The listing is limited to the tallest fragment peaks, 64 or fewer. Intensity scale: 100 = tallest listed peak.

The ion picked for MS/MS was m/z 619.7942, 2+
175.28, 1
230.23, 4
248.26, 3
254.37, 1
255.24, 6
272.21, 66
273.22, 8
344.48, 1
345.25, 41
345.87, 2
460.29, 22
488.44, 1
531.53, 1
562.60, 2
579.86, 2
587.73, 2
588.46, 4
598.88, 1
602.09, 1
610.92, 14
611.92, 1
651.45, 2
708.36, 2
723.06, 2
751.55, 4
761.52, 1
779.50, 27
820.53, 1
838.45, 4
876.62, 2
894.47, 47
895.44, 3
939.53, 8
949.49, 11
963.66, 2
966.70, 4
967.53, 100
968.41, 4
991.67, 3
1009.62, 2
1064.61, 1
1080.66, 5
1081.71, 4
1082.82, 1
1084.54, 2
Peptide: [TMT6plex]-N[Deamidated]DAGYSEPR, firm, 99%
Modified residues: a TMT 6/10/11-plex tag on the N-terminus and deamidation on N1
Theoretical neutral mass: 1237.5778 Da
Share of listed intensity explained: 84%
Cleavages seen: 6 of 8
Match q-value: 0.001
Species: Mus musculus
Residues whose order the peaks leave open: A3-G4, P8-R9
Assignments:
mz,ion
967.53,b7
272.21,y2
894.47,y8
345.25,b1
779.50,y7
460.29,b2
610.92,precursor-H2O^2
949.49,b7-H2O
939.53,a7
255.24,y2-NH3
588.46,b4
751.55,b5
838.45,b6
968.41,b7 13C
895.44,y8 13C

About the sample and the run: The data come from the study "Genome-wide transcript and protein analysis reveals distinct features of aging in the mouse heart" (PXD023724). The sample was prepared from Mus musculus. Digestion protease: trypsin. Acquisition: CID on Orbitrap Fusion. MS2 resolution: low (0.5 m/z tolerance).